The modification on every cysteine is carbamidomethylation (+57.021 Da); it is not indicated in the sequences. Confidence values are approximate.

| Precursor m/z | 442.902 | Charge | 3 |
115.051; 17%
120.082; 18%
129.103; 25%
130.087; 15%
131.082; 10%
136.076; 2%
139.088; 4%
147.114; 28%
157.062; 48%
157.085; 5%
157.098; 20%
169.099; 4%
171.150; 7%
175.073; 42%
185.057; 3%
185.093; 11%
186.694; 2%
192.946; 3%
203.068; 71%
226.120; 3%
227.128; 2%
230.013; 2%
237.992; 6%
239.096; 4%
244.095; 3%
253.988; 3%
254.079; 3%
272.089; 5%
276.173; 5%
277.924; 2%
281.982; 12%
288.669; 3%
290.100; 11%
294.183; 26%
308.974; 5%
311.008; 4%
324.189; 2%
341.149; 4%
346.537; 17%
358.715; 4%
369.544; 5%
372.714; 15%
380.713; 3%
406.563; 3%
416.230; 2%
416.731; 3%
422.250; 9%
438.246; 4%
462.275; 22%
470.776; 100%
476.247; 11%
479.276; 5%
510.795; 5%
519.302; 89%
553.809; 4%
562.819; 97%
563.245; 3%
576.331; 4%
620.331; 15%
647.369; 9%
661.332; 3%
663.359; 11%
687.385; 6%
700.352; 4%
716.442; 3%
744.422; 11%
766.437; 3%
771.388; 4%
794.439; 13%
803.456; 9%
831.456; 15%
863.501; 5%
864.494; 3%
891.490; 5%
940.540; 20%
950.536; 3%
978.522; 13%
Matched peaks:
120.08	F immonium
129.10	y(1)-H2O
130.09	y(1)-NH3
147.11	y(1)
157.10	internal SP-CO
169.10	internal PA
175.07	a(2)
185.06	b(2)-H2O
185.09	internal SP
203.07	b(2)
226.12	internal PQ
272.09	b(3)-H2O
276.17	y(2)-H2O
290.10	b(3)
294.18	y(2)
346.54	y(9)^3
422.25	y(7)^2
438.25	internal SPPR
462.28	y(4)
470.78	y(8)^2
479.28	internal PRPQ
510.80	y(9)-NH3^2
519.30	y(9)^2
553.81	y(10)-H2O^2
562.82	y(10)^2
576.33	internal PPRPQ
620.33	y(11)^2
647.37	internal PRPQPA
687.39	y(6)
940.54	y(8)
Best match: SDSPPRPQPAFK
Probability correct: 0.99
Matched intensity: 69% | Order not shown by the fragments: P7-Q8, P9-A10

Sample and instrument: The material is from Homo sapiens. MS/MS fragmentation: HCD.